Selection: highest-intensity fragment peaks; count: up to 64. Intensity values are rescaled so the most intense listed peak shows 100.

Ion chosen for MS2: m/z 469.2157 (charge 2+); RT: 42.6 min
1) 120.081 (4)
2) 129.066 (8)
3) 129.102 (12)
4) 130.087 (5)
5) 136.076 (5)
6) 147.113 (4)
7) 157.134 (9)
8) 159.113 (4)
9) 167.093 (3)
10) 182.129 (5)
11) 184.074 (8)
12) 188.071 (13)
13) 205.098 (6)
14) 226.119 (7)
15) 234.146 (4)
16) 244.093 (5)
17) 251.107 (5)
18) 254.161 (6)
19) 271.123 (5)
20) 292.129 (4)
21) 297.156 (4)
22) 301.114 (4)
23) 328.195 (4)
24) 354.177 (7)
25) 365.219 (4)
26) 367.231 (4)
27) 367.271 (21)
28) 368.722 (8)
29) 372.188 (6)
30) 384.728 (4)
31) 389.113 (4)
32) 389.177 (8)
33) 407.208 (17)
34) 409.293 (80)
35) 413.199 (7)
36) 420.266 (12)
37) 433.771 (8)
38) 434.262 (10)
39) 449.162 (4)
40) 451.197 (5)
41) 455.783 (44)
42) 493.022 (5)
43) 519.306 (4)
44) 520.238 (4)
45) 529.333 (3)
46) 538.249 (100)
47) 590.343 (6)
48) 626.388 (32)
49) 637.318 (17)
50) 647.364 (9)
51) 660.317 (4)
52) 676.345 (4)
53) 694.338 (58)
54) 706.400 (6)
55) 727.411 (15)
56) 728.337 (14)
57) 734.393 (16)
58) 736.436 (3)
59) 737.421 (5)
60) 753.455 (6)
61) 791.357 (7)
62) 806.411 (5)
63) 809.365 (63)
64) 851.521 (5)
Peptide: GADGVMRTM
Reliability: very strong, 99%
Modifications: none
Monoisotopic mass: 936.4157 Da
Precursor error: +1.2 ppm
Bonds covered: 6 of 8
Order not shown by the fragments: G1-A2, T8-M9
Fragment annotation:
538.249: y4
809.365: y7
694.338: y6
407.208: y3
637.318: y5
129.066: b2
791.357: y7-H2O
244.093: b3
251.107: y2
301.114: b4
520.238: y4-H2O

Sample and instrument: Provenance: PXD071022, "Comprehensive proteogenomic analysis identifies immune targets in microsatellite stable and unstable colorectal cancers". The sample originates from Homo sapiens. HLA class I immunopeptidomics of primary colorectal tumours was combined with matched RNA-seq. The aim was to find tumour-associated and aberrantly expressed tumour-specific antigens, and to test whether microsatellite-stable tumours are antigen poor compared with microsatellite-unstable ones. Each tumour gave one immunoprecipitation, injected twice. Recorded for this sample: material: primary tumor tissue (colon); clinical group: gastrointestinal stromal tumor; extract: HLA class I peptides (W6/32 immunoprecipitation). Take into account that no protease digestion was applied to these peptides. Spectrometer: Orbitrap Ascend.